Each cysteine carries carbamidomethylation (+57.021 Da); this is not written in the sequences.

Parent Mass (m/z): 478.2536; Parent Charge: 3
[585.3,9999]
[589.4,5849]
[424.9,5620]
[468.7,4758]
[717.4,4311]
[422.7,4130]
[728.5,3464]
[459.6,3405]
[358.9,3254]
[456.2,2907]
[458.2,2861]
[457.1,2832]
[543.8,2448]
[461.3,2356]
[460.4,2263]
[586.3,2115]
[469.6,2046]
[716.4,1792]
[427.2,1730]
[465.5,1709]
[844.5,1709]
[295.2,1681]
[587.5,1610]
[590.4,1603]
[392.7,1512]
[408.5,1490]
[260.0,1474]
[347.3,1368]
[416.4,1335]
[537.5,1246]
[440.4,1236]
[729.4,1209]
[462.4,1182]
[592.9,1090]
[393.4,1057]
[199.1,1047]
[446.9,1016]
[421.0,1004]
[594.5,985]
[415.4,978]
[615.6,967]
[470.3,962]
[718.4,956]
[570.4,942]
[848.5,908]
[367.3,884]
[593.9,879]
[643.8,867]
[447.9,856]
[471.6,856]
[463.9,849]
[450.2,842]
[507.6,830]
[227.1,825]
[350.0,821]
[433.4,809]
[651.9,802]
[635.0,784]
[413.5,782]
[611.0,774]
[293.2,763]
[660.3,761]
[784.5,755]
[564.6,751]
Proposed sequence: RADLEMQIESLK, probability 0.99
PTMs: none | Molecular formula: C60H105N17O21S | Calculated mass: 1431.7392 Da | Share of listed intensity explained: 42% | Backbone bonds with an ion: 5 of 11 | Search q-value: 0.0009 | Peptide ends: one end was not made by the enzyme
Explained peaks:
[585.3,9999] [b5]
[589.4,5849] [y5]
[424.9,5620] [y7^2+]
[468.7,4758] [unknown]
[717.4,4311] [y6]
[422.7,4130] [b7^2+]
[728.5,3464] [unknown]
[459.6,3405] [unknown]
[358.9,3254] [b6^2+]
[456.2,2907] [unknown]
[458.2,2861] [unknown]
[457.1,2832] [unknown]
[543.8,2448] [b9^2+]
[461.3,2356] [unknown]
[460.4,2263] [unknown]
[586.3,2115] [b5 isotope]
[469.6,2046] [unknown]
[716.4,1792] [b6]
[427.2,1730] [unknown]
[465.5,1709] [unknown]
[844.5,1709] [b7]
[295.2,1681] [unknown]
[587.5,1610] [unknown]
[590.4,1603] [y5 isotope]
[392.7,1512] [unknown]
[408.5,1490] [unknown]
[260.0,1474] [unknown]
[347.3,1368] [y3]
[416.4,1335] [unknown]
[537.5,1246] [unknown]
[440.4,1236] [unknown]
[729.4,1209] [unknown]
[462.4,1182] [unknown]
[592.9,1090] [unknown]
[393.4,1057] [unknown]
[199.1,1047] [unknown]
[446.9,1016] [unknown]
[421.0,1004] [unknown]
[594.5,985] [unknown]
[415.4,978] [unknown]
[615.6,967] [unknown]
[470.3,962] [unknown]
[718.4,956] [y6 isotope]
[570.4,942] [unknown]
[848.5,908] [y7]
[367.3,884] [unknown]
[593.9,879] [unknown]
[643.8,867] [b11^2+]
[447.9,856] [unknown]
[471.6,856] [unknown]
[463.9,849] [unknown]
[450.2,842] [unknown]
[507.6,830] [unknown]
[227.1,825] [unknown]
[350.0,821] [unknown]
[433.4,809] [unknown]
[651.9,802] [unknown]
[635.0,784] [b11-H2O^2+]
[413.5,782] [unknown]
[611.0,774] [unknown]
[293.2,763] [b5^2+]
[660.3,761] [unknown]
[784.5,755] [unknown]
[564.6,751] [unknown]

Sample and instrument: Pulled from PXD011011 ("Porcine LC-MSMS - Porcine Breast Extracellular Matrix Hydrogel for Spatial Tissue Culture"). The analysed material came from Sus scrofa domesticus. Sample details: material: decellularized breast fatty tissue extracellular matrix. The peptides result from digestion with trypsin. Run on LTQ Orbitrap Elite. Low-resolution MS/MS; allow 0.5 m/z on fragment masses.